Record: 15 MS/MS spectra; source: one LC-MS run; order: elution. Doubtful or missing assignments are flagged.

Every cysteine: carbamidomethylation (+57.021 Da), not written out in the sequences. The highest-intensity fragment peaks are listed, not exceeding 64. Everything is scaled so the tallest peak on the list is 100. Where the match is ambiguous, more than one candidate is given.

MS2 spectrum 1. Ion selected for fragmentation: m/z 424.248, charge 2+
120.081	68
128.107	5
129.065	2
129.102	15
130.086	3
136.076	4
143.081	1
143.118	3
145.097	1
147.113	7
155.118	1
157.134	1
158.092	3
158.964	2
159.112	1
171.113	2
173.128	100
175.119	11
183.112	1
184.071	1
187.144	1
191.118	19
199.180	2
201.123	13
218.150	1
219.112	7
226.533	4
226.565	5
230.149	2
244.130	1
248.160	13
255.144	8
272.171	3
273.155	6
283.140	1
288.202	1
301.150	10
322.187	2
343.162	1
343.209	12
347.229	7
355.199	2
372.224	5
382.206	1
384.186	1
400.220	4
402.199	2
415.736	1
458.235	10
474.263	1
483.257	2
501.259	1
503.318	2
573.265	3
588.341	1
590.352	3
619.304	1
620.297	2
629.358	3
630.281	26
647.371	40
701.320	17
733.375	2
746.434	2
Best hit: TVGSGVVTK
Assignment confidence: almost certain
Other candidates: n/a
Assigned peaks:
120.081	68	?
128.107	5	?
129.065	2	?
129.102	15	y1-H2O+
130.086	3	y1-NH3+
136.076	4	?
143.081	1	?
143.118	3	?
145.097	1	?
147.113	7	y1+
155.118	1	?
157.134	1	?
158.092	3	?
158.964	2	?
159.112	1	?
171.113	2	?
173.128	100	a2+
175.119	11	?
183.112	1	b2-H2O+
184.071	1	?
187.144	1	?
191.118	19	?
199.180	2	?
201.123	13	b2+
218.150	1	?
219.112	7	?
226.533	4	?
226.565	5	?
230.149	2	a3+
244.130	1	VGS internal
248.160	13	y2+
255.144	8	?
272.171	3	?
273.155	6	?
283.140	1	?
288.202	1	?
301.150	10	VGSG internal
322.187	2	?
343.162	1	?
343.209	12	?
347.229	7	y3+
355.199	2	?
372.224	5	?
382.206	1	?
384.186	1	b5-H2O+
400.220	4	?
402.199	2	b5+
415.736	1	parent-NH3++
458.235	10	?
474.263	1	?
483.257	2	b6-H2O+
501.259	1	?
503.318	2	y5+
573.265	3	?
588.341	1	?
590.352	3	y6+
619.304	1	?
620.297	2	?
629.358	3	y7-H2O+
630.281	26	?
647.371	40	y7+
701.320	17	?
733.375	2	?
746.434	2	y8+

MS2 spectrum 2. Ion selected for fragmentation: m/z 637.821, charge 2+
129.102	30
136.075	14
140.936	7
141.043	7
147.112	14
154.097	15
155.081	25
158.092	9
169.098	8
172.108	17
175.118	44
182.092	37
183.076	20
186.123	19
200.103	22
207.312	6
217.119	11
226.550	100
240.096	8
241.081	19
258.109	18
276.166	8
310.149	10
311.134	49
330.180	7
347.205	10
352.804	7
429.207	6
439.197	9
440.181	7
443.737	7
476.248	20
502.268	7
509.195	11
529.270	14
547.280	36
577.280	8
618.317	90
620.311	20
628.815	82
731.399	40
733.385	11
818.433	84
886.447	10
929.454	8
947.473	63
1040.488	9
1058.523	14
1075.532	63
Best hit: QAQESIAAEATR
Assignment confidence: almost certain
Other candidates: n/a
Assigned peaks:
129.102	30	?
136.075	14	?
140.936	7	?
141.043	7	?
147.112	14	?
154.097	15	?
155.081	25	?
158.092	9	y1-NH3+
169.098	8	?
172.108	17	a2+
175.118	44	y1+
182.092	37	b2-H2O+
183.076	20	b2-NH3+
186.123	19	?
200.103	22	b2+
207.312	6	?
217.119	11	?
226.550	100	?
240.096	8	QE-H2O internal
241.081	19	?
258.109	18	QE internal
276.166	8	y2+
310.149	10	b3-H2O+
311.134	49	b3-NH3+
330.180	7	y3-NH3+
347.205	10	y3+
352.804	7	?
429.207	6	?
439.197	9	b4-H2O+
440.181	7	b4-NH3+
443.737	7	?
476.248	20	y4+
502.268	7	?
509.195	11	?
529.270	14	y5-H2O+
547.280	36	y5+
577.280	8	?
618.317	90	y6+
620.311	20	?
628.815	82	parent-H2O++
731.399	40	y7+
733.385	11	?
818.433	84	y8+
886.447	10	?
929.454	8	y9-H2O+
947.473	63	y9+
1040.488	9	?
1058.523	14	?
1075.532	63	y10+

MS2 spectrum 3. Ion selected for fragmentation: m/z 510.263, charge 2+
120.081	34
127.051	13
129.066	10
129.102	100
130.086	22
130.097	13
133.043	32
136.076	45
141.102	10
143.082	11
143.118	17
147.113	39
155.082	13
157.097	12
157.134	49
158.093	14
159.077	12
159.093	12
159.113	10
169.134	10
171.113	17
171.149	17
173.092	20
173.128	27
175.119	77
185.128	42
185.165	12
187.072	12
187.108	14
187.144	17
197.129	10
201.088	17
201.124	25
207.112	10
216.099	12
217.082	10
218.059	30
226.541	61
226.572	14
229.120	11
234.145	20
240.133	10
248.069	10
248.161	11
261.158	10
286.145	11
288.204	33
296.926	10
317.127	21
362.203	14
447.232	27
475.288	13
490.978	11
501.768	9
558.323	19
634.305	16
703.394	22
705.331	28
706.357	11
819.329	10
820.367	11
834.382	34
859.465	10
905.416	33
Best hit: CGVEVIQSK
Assignment confidence: almost certain
Other candidates: n/a
Assigned peaks:
120.081	34	?
127.051	13	?
129.066	10	?
129.102	100	y1-H2O+
130.086	22	y1-NH3+
130.097	13	?
133.043	32	a1+
136.076	45	?
141.102	10	?
143.082	11	?
143.118	17	?
147.113	39	y1+
155.082	13	?
157.097	12	?
157.134	49	?
158.093	14	?
159.077	12	?
159.093	12	?
159.113	10	?
169.134	10	?
171.113	17	?
171.149	17	?
173.092	20	?
173.128	27	?
175.119	77	?
185.128	42	?
185.165	12	?
187.072	12	?
187.108	14	?
187.144	17	?
197.129	10	?
201.088	17	?
201.124	25	?
207.112	10	?
216.099	12	?
217.082	10	?
218.059	30	b2+
226.541	61	?
226.572	14	?
229.120	11	?
234.145	20	y2+
240.133	10	?
248.069	10	?
248.161	11	?
261.158	10	?
286.145	11	?
288.204	33	?
296.926	10	?
317.127	21	b3+
362.203	14	y3+
447.232	27	?
475.288	13	y4+
490.978	11	?
501.768	9	?
558.323	19	?
634.305	16	?
703.394	22	y6+
705.331	28	?
706.357	11	?
819.329	10	?
820.367	11	?
834.382	34	?
859.465	10	?
905.416	33	?

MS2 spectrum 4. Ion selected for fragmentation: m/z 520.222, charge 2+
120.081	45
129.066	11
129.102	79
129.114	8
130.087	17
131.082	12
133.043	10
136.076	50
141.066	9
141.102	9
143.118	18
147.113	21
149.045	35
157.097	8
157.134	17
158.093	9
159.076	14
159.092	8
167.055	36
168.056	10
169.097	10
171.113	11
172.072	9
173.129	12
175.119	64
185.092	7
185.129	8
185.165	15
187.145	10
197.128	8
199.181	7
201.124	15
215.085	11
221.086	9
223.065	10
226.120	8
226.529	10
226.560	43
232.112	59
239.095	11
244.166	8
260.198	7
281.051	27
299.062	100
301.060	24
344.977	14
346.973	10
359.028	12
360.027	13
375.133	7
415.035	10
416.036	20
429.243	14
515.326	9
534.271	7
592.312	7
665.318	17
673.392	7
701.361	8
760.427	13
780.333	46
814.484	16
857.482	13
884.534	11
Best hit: CVDMMVER
Assignment confidence: highly likely
Other candidates: n/a
Assigned peaks:
120.081	45	?
129.066	11	?
129.102	79	?
129.114	8	R immonium
130.087	17	?
131.082	12	?
133.043	10	a1+
136.076	50	?
141.066	9	?
141.102	9	?
143.118	18	?
147.113	21	?
149.045	35	?
157.097	8	?
157.134	17	?
158.093	9	y1-NH3+
159.076	14	?
159.092	8	?
167.055	36	?
168.056	10	?
169.097	10	?
171.113	11	?
172.072	9	?
173.129	12	?
175.119	64	y1+
185.092	7	?
185.129	8	?
185.165	15	?
187.145	10	?
197.128	8	?
199.181	7	?
201.124	15	?
215.085	11	?
221.086	9	?
223.065	10	?
226.120	8	?
226.529	10	?
226.560	43	?
232.112	59	a2+
239.095	11	?
244.166	8	?
260.198	7	?
281.051	27	?
299.062	100	?
301.060	24	?
344.977	14	?
346.973	10	?
359.028	12	?
360.027	13	?
375.133	7	b3+
415.035	10	?
416.036	20	?
429.243	14	?
515.326	9	?
534.271	7	y4+
592.312	7	?
665.318	17	y5+
673.392	7	?
701.361	8	?
760.427	13	?
780.333	46	y6+
814.484	16	?
857.482	13	?
884.534	11	?

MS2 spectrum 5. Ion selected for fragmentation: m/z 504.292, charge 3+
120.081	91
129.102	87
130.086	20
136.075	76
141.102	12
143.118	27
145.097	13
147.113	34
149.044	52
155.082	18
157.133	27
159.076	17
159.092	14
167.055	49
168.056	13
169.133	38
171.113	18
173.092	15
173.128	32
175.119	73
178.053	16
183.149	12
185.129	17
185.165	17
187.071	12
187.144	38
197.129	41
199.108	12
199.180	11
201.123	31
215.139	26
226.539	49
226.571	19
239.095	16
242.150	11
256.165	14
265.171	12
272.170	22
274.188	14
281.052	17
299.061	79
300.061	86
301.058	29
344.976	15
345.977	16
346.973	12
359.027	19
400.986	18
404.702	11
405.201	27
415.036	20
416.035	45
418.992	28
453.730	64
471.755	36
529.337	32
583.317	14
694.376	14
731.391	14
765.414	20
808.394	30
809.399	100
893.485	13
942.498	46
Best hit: ITVVGVPDKVGEAAR
Assignment confidence: about even
Other candidates: n/a
Assigned peaks:
120.081	91	?
129.102	87	?
130.086	20	?
136.075	76	?
141.102	12	?
143.118	27	?
145.097	13	?
147.113	34	?
149.044	52	?
155.082	18	?
157.133	27	?
159.076	17	?
159.092	14	?
167.055	49	?
168.056	13	?
169.133	38	?
171.113	18	?
173.092	15	?
173.128	32	?
175.119	73	y1+
178.053	16	?
183.149	12	?
185.129	17	?
185.165	17	?
187.071	12	?
187.144	38	a2+
197.129	41	b2-H2O+
199.108	12	?
199.180	11	?
201.123	31	?
215.139	26	b2+
226.539	49	?
226.571	19	?
239.095	16	?
242.150	11	?
256.165	14	?
265.171	12	?
272.170	22	?
274.188	14	?
281.052	17	?
299.061	79	?
300.061	86	?
301.058	29	?
344.976	15	?
345.977	16	?
346.973	12	?
359.027	19	?
400.986	18	?
404.702	11	?
405.201	27	?
415.036	20	?
416.035	45	?
418.992	28	?
453.730	64	?
471.755	36	y9++
529.337	32	?
583.317	14	?
694.376	14	?
731.391	14	?
765.414	20	?
808.394	30	?
809.399	100	?
893.485	13	?
942.498	46	y9+

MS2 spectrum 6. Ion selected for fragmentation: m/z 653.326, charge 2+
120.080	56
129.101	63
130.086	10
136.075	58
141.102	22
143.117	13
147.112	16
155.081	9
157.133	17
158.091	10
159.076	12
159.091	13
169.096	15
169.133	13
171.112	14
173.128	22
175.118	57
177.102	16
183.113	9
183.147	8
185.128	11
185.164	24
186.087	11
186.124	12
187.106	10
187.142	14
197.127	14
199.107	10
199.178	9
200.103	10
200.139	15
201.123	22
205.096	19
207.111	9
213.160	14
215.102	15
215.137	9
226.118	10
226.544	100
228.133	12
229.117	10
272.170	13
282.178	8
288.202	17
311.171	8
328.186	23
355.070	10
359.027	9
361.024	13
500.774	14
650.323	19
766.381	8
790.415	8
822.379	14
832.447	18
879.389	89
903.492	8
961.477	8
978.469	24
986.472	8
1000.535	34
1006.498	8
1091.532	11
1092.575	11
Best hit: VDLVGGDQAFER
Assignment confidence: almost certain
Other candidates: n/a
Assigned peaks:
120.080	56	F immonium
129.101	63	?
130.086	10	?
136.075	58	?
141.102	22	?
143.117	13	?
147.112	16	?
155.081	9	?
157.133	17	?
158.091	10	y1-NH3+
159.076	12	?
159.091	13	?
169.096	15	?
169.133	13	?
171.112	14	?
173.128	22	?
175.118	57	y1+
177.102	16	?
183.113	9	?
183.147	8	?
185.128	11	?
185.164	24	?
186.087	11	?
186.124	12	?
187.106	10	a2+
187.142	14	?
197.127	14	?
199.107	10	?
199.178	9	?
200.103	10	?
200.139	15	?
201.123	22	?
205.096	19	?
207.111	9	?
213.160	14	?
215.102	15	b2+
215.137	9	?
226.118	10	?
226.544	100	?
228.133	12	?
229.117	10	?
272.170	13	?
282.178	8	?
288.202	17	?
311.171	8	?
328.186	23	b3+
355.070	10	?
359.027	9	?
361.024	13	?
500.774	14	?
650.323	19	y5+
766.381	8	b8-H2O+
790.415	8	?
822.379	14	y7+
832.447	18	?
879.389	89	y8+
903.492	8	?
961.477	8	?
978.469	24	y9+
986.472	8	?
1000.535	34	?
1006.498	8	?
1091.532	11	y10+
1092.575	11	?

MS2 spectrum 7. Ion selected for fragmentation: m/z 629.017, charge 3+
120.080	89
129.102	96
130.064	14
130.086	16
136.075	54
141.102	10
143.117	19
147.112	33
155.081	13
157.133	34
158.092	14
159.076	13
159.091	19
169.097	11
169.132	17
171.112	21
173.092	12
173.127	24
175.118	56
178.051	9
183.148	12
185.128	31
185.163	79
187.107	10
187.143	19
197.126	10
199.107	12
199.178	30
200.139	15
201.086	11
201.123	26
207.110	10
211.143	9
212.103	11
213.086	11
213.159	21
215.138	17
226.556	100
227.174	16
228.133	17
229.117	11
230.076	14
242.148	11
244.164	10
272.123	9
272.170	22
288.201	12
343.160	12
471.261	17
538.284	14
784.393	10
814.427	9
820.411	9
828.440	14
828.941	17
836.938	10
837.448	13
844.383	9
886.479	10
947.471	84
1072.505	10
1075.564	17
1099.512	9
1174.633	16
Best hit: IVDNLGVVKPTFMGAAPR
Assignment confidence: highly likely
Other candidates: n/a
Assigned peaks:
120.080	89	F immonium
129.102	96	?
130.064	14	?
130.086	16	?
136.075	54	?
141.102	10	?
143.117	19	?
147.112	33	?
155.081	13	?
157.133	34	?
158.092	14	y1-NH3+
159.076	13	?
159.091	19	?
169.097	11	?
169.132	17	?
171.112	21	?
173.092	12	?
173.127	24	?
175.118	56	y1+
178.051	9	?
183.148	12	?
185.128	31	?
185.163	79	a2+
187.107	10	?
187.143	19	?
197.126	10	?
199.107	12	?
199.178	30	?
200.139	15	?
201.086	11	?
201.123	26	?
207.110	10	?
211.143	9	?
212.103	11	?
213.086	11	?
213.159	21	b2+
215.138	17	?
226.556	100	?
227.174	16	?
228.133	17	?
229.117	11	?
230.076	14	?
242.148	11	?
244.164	10	?
272.123	9	?
272.170	22	y2+
288.201	12	?
343.160	12	DNL internal
471.261	17	y5+
538.284	14	y10++
784.393	10	?
814.427	9	?
820.411	9	?
828.440	14	?
828.941	17	?
836.938	10	y16++
837.448	13	?
844.383	9	?
886.479	10	y17++
947.471	84	y9+
1072.505	10	?
1075.564	17	y10+
1099.512	9	?
1174.633	16	y11+

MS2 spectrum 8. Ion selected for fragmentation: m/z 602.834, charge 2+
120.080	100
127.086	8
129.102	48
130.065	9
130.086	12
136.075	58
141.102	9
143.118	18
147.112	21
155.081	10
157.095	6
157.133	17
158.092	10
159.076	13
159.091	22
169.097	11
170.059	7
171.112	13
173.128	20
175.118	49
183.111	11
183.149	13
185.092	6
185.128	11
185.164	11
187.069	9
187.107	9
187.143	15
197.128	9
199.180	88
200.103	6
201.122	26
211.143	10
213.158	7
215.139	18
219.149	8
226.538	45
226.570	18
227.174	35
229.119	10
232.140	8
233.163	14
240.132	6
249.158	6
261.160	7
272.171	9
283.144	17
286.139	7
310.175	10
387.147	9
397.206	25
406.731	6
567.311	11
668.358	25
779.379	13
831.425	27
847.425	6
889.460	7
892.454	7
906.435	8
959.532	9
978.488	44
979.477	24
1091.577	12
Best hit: ILFYTGISYK
Assignment confidence: almost certain
Other candidates: n/a
Assigned peaks:
120.080	100	F immonium
127.086	8	?
129.102	48	y1-H2O+
130.065	9	?
130.086	12	y1-NH3+
136.075	58	Y immonium
141.102	9	?
143.118	18	GI-CO internal
147.112	21	y1+
155.081	10	?
157.095	6	?
157.133	17	?
158.092	10	?
159.076	13	TG internal
159.091	22	?
169.097	11	?
170.059	7	?
171.112	13	GI internal
173.128	20	IS-CO internal
175.118	49	?
183.111	11	IS-H2O internal
183.149	13	?
185.092	6	?
185.128	11	?
185.164	11	?
187.069	9	?
187.107	9	?
187.143	15	?
197.128	9	?
199.180	88	a2+
200.103	6	?
201.122	26	IS internal
211.143	10	?
213.158	7	?
215.139	18	?
219.149	8	?
226.538	45	?
226.570	18	?
227.174	35	b2+
229.119	10	?
232.140	8	?
233.163	14	LF-CO internal
240.132	6	?
249.158	6	?
261.160	7	LF internal
272.171	9	?
283.144	17	?
286.139	7	?
310.175	10	y2+
387.147	9	?
397.206	25	y3+
406.731	6	?
567.311	11	y5+
668.358	25	y6+
779.379	13	?
831.425	27	y7+
847.425	6	?
889.460	7	?
892.454	7	?
906.435	8	?
959.532	9	?
978.488	44	y8+
979.477	24	?
1091.577	12	y9+

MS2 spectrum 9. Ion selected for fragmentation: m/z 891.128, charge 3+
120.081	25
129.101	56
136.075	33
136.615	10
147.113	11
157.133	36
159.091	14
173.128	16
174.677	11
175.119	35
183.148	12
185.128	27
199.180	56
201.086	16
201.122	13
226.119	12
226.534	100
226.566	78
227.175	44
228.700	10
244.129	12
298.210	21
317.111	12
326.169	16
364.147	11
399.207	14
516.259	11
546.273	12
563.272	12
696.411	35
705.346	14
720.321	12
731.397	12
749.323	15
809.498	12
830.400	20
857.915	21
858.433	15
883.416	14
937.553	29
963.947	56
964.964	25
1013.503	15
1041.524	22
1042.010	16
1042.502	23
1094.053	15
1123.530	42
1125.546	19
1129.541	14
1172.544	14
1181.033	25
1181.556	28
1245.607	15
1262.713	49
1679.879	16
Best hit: IIAEYATTEGDTGSPEVQIALLSHR
Assignment confidence: highly likely
Other candidates: n/a
Assigned peaks:
120.081	25	?
129.101	56	?
136.075	33	Y immonium
136.615	10	?
147.113	11	?
157.133	36	?
159.091	14	?
173.128	16	?
174.677	11	?
175.119	35	y1+
183.148	12	?
185.128	27	?
199.180	56	a2+
201.086	16	?
201.122	13	?
226.119	12	?
226.534	100	?
226.566	78	?
227.175	44	b2+
228.700	10	?
244.129	12	?
298.210	21	b3+
317.111	12	?
326.169	16	PEV internal
364.147	11	AEY internal
399.207	14	y3+
516.259	11	?
546.273	12	?
563.272	12	?
696.411	35	y6+
705.346	14	?
720.321	12	?
731.397	12	?
749.323	15	?
809.498	12	y7+
830.400	20	?
857.915	21	?
858.433	15	?
883.416	14	?
937.553	29	y8+
963.947	56	?
964.964	25	?
1013.503	15	?
1041.524	22	y20++
1042.010	16	?
1042.502	23	?
1094.053	15	?
1123.530	42	?
1125.546	19	?
1129.541	14	?
1172.544	14	?
1181.033	25	?
1181.556	28	?
1245.607	15	?
1262.713	49	y11+
1679.879	16	y16+

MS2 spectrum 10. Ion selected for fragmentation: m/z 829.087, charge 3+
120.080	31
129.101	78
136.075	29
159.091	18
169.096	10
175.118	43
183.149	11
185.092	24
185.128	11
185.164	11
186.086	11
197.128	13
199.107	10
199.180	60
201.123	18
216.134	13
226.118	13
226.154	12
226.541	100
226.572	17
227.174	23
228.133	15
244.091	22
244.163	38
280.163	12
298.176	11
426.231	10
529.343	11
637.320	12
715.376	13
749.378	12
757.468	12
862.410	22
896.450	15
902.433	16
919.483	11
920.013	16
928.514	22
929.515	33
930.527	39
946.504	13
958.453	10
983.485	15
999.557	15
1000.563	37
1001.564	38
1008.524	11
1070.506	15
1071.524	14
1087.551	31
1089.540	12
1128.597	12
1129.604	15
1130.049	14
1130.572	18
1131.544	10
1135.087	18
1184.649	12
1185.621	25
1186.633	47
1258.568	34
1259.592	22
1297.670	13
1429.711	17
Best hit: IIPSIQGGTFNVGMSSFTDTKER
Assignment confidence: highly likely
Other candidates: n/a
Assigned peaks:
120.080	31	F immonium
129.101	78	?
136.075	29	?
159.091	18	?
169.096	10	?
175.118	43	y1+
183.149	11	?
185.092	24	?
185.128	11	?
185.164	11	?
186.086	11	?
197.128	13	?
199.107	10	?
199.180	60	a2+
201.123	18	?
216.134	13	?
226.118	13	?
226.154	12	?
226.541	100	?
226.572	17	?
227.174	23	b2+
228.133	15	?
244.091	22	?
244.163	38	?
280.163	12	IPS-H2O internal
298.176	11	IPS internal
426.231	10	PSIQ internal
529.343	11	?
637.320	12	?
715.376	13	?
749.378	12	y6+
757.468	12	?
862.410	22	?
896.450	15	y7+
902.433	16	?
919.483	11	?
920.013	16	?
928.514	22	?
929.515	33	?
930.527	39	?
946.504	13	?
958.453	10	?
983.485	15	y8+
999.557	15	?
1000.563	37	?
1001.564	38	?
1008.524	11	?
1070.506	15	y9+
1071.524	14	?
1087.551	31	?
1089.540	12	?
1128.597	12	b11+
1129.604	15	b11+ M+1
1130.049	14	y21++
1130.572	18	?
1131.544	10	?
1135.087	18	?
1184.649	12	?
1185.621	25	?
1186.633	47	?
1258.568	34	y11+
1259.592	22	?
1297.670	13	?
1429.711	17	?

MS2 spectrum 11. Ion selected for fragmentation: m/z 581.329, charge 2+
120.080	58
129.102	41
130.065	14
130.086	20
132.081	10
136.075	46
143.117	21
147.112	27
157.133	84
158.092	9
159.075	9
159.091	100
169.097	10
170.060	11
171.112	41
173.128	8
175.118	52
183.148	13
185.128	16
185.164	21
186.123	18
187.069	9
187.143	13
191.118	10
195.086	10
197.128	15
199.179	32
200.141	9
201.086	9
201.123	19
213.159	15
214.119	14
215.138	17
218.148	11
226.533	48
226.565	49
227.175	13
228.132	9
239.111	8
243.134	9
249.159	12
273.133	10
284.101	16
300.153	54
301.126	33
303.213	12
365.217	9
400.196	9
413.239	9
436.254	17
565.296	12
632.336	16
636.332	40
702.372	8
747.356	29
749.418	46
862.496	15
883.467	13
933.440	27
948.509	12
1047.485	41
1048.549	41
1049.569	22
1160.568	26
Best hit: IGEILAEAFAK
Assignment confidence: almost certain
Other candidates: n/a
Assigned peaks:
120.080	58	F immonium
129.102	41	y1-H2O+
130.065	14	?
130.086	20	y1-NH3+
132.081	10	?
136.075	46	?
143.117	21	a2+
147.112	27	y1+
157.133	84	?
158.092	9	?
159.075	9	?
159.091	100	?
169.097	10	?
170.060	11	?
171.112	41	b2+
173.128	8	?
175.118	52	?
183.148	13	?
185.128	16	?
185.164	21	?
186.123	18	?
187.069	9	?
187.143	13	?
191.118	10	?
195.086	10	?
197.128	15	?
199.179	32	?
200.141	9	y2-H2O+
201.086	9	?
201.123	19	y2-NH3+
213.159	15	?
214.119	14	?
215.138	17	?
218.148	11	y2+
226.533	48	?
226.565	49	?
227.175	13	?
228.132	9	?
239.111	8	?
243.134	9	?
249.159	12	?
273.133	10	?
284.101	16	?
300.153	54	b3+
301.126	33	?
303.213	12	?
365.217	9	y3+
400.196	9	?
413.239	9	b4+
436.254	17	y4+
565.296	12	y5+
632.336	16	?
636.332	40	y6+
702.372	8	?
747.356	29	?
749.418	46	y7+
862.496	15	y8+
883.467	13	?
933.440	27	?
948.509	12	?
1047.485	41	?
1048.549	41	?
1049.569	22	?
1160.568	26	?
Probably co-isolated: AIWNVINWENVTER (3+, m/z 581.96): y1+ 175.118, b2+ 185.128, y6+ 747.356, y7+ 933.440, y8+ 1047.485, y9+ 1160.568

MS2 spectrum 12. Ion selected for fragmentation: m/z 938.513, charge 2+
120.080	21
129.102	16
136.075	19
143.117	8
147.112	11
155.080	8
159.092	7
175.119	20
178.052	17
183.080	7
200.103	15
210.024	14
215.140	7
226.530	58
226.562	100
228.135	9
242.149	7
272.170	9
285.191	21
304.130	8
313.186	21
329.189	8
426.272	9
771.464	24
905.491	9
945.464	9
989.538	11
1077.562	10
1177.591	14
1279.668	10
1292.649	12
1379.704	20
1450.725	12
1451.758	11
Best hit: AGAILATTTSSMPITELAK
Assignment confidence: highly likely
Other candidates: n/a
Assigned peaks:
120.080	21	?
129.102	16	y1-H2O+
136.075	19	?
143.117	8	?
147.112	11	y1+
155.080	8	?
159.092	7	?
175.119	20	?
178.052	17	?
183.080	7	?
200.103	15	b3+
210.024	14	?
215.140	7	?
226.530	58	?
226.562	100	?
228.135	9	?
242.149	7	GAI internal
272.170	9	?
285.191	21	a4+
304.130	8	?
313.186	21	b4+
329.189	8	?
426.272	9	b5+
771.464	24	y7+
905.491	9	?
945.464	9	?
989.538	11	y9+
1077.562	10	?
1177.591	14	y11+
1279.668	10	?
1292.649	12	?
1379.704	20	y13+
1450.725	12	y14+
1451.758	11	?

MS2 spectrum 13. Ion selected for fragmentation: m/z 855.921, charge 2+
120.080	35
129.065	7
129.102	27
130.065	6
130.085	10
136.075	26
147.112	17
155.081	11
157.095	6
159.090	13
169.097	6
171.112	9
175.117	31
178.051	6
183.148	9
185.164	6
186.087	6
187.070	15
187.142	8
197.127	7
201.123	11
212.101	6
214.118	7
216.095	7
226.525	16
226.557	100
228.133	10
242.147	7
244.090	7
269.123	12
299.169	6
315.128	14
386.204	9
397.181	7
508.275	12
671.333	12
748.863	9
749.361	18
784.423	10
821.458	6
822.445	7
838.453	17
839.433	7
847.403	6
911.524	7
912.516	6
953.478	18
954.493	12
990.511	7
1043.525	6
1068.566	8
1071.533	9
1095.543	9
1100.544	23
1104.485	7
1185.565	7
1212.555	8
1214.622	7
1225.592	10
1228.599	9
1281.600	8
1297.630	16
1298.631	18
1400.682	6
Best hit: ADAGVNDNGLLYDFVK
Assignment confidence: almost certain
Other candidates: n/a
Assigned peaks:
120.080	35	F immonium
129.065	7	?
129.102	27	y1-H2O+
130.065	6	?
130.085	10	y1-NH3+
136.075	26	Y immonium
147.112	17	y1+
155.081	11	?
157.095	6	?
159.090	13	?
169.097	6	?
171.112	9	?
175.117	31	?
178.051	6	?
183.148	9	?
185.164	6	?
186.087	6	?
187.070	15	b2+
187.142	8	?
197.127	7	?
201.123	11	?
212.101	6	?
214.118	7	?
216.095	7	?
226.525	16	?
226.557	100	?
228.133	10	AGV internal
242.147	7	?
244.090	7	DAG internal
269.123	12	?
299.169	6	?
315.128	14	b4+
386.204	9	?
397.181	7	?
508.275	12	y4+
671.333	12	y5+
748.863	9	?
749.361	18	?
784.423	10	y6+
821.458	6	?
822.445	7	?
838.453	17	?
839.433	7	?
847.403	6	parent-NH3++
911.524	7	?
912.516	6	?
953.478	18	?
954.493	12	?
990.511	7	?
1043.525	6	?
1068.566	8	y9+
1071.533	9	?
1095.543	9	?
1100.544	23	?
1104.485	7	?
1185.565	7	b12-H2O+
1212.555	8	?
1214.622	7	?
1225.592	10	?
1228.599	9	?
1281.600	8	?
1297.630	16	y11+
1298.631	18	y11+ M+1
1400.682	6	?

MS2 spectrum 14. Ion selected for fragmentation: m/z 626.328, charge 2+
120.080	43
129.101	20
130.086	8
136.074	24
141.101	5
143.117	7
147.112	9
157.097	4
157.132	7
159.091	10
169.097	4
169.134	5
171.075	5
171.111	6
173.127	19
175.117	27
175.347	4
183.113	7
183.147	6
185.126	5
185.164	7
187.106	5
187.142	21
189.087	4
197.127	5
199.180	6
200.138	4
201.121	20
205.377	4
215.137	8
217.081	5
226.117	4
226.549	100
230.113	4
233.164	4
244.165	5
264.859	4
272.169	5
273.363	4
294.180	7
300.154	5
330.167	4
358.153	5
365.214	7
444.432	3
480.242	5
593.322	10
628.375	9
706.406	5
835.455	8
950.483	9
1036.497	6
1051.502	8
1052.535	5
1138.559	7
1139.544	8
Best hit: LSTDELLDAFK
Assignment confidence: almost certain
Other candidates: n/a
Assigned peaks:
120.080	43	F immonium
129.101	20	y1-H2O+
130.086	8	y1-NH3+
136.074	24	?
141.101	5	?
143.117	7	?
147.112	9	y1+
157.097	4	?
157.132	7	?
159.091	10	?
169.097	4	?
169.134	5	?
171.075	5	?
171.111	6	?
173.127	19	a2+
175.117	27	?
175.347	4	?
183.113	7	b2-H2O+
183.147	6	?
185.126	5	?
185.164	7	?
187.106	5	?
187.142	21	?
189.087	4	?
197.127	5	?
199.180	6	?
200.138	4	?
201.121	20	b2+
205.377	4	?
215.137	8	?
217.081	5	?
226.117	4	?
226.549	100	?
230.113	4	?
233.164	4	?
244.165	5	?
264.859	4	?
272.169	5	?
273.363	4	?
294.180	7	y2+
300.154	5	LDA internal
330.167	4	?
358.153	5	?
365.214	7	y3+
444.432	3	?
480.242	5	y4+
593.322	10	y5+
628.375	9	?
706.406	5	y6+
835.455	8	y7+
950.483	9	y8+
1036.497	6	?
1051.502	8	?
1052.535	5	?
1138.559	7	y10+
1139.544	8	?

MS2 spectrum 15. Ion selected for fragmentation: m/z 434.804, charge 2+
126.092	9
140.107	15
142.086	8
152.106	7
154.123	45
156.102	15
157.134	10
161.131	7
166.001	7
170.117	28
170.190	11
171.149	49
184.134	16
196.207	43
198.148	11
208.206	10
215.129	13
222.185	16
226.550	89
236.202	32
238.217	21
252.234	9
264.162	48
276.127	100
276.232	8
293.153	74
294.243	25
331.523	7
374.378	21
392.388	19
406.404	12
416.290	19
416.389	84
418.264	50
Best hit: [Acetyl]-ILAIIKR
Assignment confidence: less likely
Other candidates: [Acetyl]-LIALIKR - less likely; [Acetyl]-LLALLKR - less likely; [Acetyl]-LIALLKR - less likely
The I/L forms fit the peaks equally well.
Assigned peaks, taking the likeliest candidate:
126.092	9	?
140.107	15	?
142.086	8	?
152.106	7	?
154.123	45	?
156.102	15	b1+
157.134	10	?
161.131	7	?
166.001	7	?
170.117	28	?
170.190	11	?
171.149	49	?
184.134	16	?
196.207	43	?
198.148	11	?
208.206	10	?
215.129	13	?
222.185	16	?
226.550	89	?
236.202	32	?
238.217	21	?
252.234	9	?
264.162	48	?
276.127	100	?
276.232	8	?
293.153	74	?
294.243	25	?
331.523	7	?
374.378	21	?
392.388	19	?
406.404	12	?
416.290	19	y3+
416.389	84	?
418.264	50	?

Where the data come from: Sample details: material: tomb wall material. Digestion of the proteins employed trypsin. Acquired on Orbitrap Exploris 480.